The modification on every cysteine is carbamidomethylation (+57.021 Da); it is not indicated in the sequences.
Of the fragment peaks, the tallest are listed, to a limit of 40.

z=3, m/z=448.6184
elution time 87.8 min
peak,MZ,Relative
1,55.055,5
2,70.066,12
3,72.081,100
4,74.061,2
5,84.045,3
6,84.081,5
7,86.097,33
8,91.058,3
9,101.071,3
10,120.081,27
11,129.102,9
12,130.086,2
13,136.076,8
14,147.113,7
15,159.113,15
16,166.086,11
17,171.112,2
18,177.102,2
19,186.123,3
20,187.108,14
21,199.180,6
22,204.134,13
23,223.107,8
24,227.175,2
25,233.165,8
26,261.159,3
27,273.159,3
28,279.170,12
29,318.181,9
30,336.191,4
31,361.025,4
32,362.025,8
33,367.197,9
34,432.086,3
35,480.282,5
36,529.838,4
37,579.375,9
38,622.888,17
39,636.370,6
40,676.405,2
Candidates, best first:
- VSVLRIPVLYGK | 0.99
Mods: none
Mass error: -0.2 ppm
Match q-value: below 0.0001
Protein: dTDP-4-dehydrorhamnose reductase (CNAG_03725, J9VII7)
Residues: 157-168
Protein's organism: Cryptococcus neoformans
Matched peaks: imm(P) (70.066), imm(V) (72.081), y1^2 (74.061), imm(K-NH3) (84.081), imm(L/I) (86.097), y1-H2O (129.102), y1-NH3 (130.086), imm(Y) (136.076), y1 (147.113), a2 (159.113), y2-H2O (186.123), b2 (187.108), y2 (204.134), y3 (367.197), y4 (480.282), y9^2 (529.838), y10^2 (579.375), y11^2 (622.888), y6 (676.405)

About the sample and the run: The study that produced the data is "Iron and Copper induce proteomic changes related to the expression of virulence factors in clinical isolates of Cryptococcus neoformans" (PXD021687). The sample was sourced from Cryptococcus neoformans VNI. Recorded for this sample: strain: clinical isolate 2807 (VNI); material: cytoplasmic protein extract of yeast cells; medium: minimal medium. The digesting enzyme was trypsin. The data come from Q Exactive HF.